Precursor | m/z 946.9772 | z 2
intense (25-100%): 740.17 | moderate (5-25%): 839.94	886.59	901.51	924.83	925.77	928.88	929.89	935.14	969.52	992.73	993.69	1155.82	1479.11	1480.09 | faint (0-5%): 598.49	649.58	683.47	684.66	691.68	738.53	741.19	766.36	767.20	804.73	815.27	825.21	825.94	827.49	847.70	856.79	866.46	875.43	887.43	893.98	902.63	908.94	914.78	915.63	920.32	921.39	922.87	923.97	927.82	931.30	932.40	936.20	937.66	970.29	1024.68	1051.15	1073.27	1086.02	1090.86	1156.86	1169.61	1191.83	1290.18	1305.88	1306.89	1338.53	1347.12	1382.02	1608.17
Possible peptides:
- WVEPPEYPVIYEFPK (fairly confident)
Mods: none
Formula: C95H129N17O24
Calculated monoisotopic mass: 1891.9396 Da
Backbone bonds with an ion: 5 of 14
Observed mass: 1891.940 Da
Order not shown by the fragments: W1-E3, P5-E6, P8-I10, Y11-K15
Interpreted peaks: y5 (683.47), y5 isotope (684.66), b6 (738.53), y12^2+ (740.17), b7 (901.51), b7 isotope (902.63), y8 (992.73), y8 isotope (993.69), y9 (1155.82), y9 isotope (1156.86), y11 (1382.02), y12 (1479.11), y12 isotope (1480.09)

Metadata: Source organism: Selaginella moellendorffii. Sample conditions: run type: fraction series; material: green tissue; extract: native protein extract, size exclusion chromatography; fraction: SEC fraction 06. For digestion, trypsin was used. For these measurements the instrument was Orbitrap Fusion Lumos. Fragments were measured at unit resolution, so match them within 0.5 m/z.